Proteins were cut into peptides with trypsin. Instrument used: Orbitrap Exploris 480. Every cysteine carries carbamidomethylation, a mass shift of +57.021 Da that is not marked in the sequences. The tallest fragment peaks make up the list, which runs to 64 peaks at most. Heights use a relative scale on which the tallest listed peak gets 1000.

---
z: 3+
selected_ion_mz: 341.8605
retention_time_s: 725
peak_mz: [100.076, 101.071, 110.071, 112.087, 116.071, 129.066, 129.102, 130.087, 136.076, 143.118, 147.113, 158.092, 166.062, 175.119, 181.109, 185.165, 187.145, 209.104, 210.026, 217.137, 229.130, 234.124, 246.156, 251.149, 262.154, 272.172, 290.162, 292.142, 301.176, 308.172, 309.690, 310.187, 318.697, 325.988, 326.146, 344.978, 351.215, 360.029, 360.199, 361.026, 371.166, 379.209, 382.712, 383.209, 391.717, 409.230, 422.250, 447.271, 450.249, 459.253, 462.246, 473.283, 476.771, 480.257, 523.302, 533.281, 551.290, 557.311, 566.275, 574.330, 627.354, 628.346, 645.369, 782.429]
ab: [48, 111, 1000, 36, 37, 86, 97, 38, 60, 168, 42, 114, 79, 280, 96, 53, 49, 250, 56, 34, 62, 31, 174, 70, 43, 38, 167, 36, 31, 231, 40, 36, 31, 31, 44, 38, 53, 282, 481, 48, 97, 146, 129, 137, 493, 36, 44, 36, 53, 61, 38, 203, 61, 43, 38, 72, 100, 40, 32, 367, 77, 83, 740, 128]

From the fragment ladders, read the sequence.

Taking the precursor at m/z 341.8605 with its charge of 3+, we get a neutral mass of 1022.560 Da.

Beginning at water plus a proton (19.018), read the y ions from the C-terminus:
y1 175.119: +156.101 = R
y2 246.156: +71.037 = A
y3 360.199: +114.043 = N
y4 473.283: +113.084 = L/I
y5 574.330: +101.047 = T
y6 645.369: +71.039 = A
y7 782.429: +137.060 = H
Interval from the last y ion to the full peptide (MH+): 241.14 = maybe L/I + Q; order not shown

b series, reading in from the N-terminus, initial value a proton (1.007):
b? 129.066: +128.059 = maybe Q, or A + G; order not shown
b? 379.209: +250.143 = maybe H + L/I; order not shown
b? 450.249: +71.040 = A
b? 551.290: +101.041 = T

Across the two ladders, b 129.066 to the complement of y 782.429: 113.08 = L/I

So far the sequence reads <128.059>LHATLNAR, with masses in place of the unread parts. L is written for L/I.

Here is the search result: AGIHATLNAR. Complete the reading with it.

128.059 Da is AG, whose residues add up to 128.059.
Calculated mass 1022.562 Da; observed 1022.560 Da.

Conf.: high
Assignments:
101.071: a2
110.071: Imm-H
112.087: Imm-R-NH3
129.066: b2
158.092: y1-NH3
175.119: y1
181.109: internal HA-CO
209.104: internal HA
229.130: y2-NH3
246.156: y2
251.149: internal IH
308.172: internal GIH
351.215: a4
360.199: y3
379.209: b4
382.712: y7-H2O^2
391.717: y7^2
422.250: a5
450.249: b5
473.283: y4
476.771: y9^2
523.302: a6
533.281: b6-H2O
551.290: b6
574.330: y5
627.354: y6-H2O
628.346: y6-NH3
645.369: y6
782.429: y7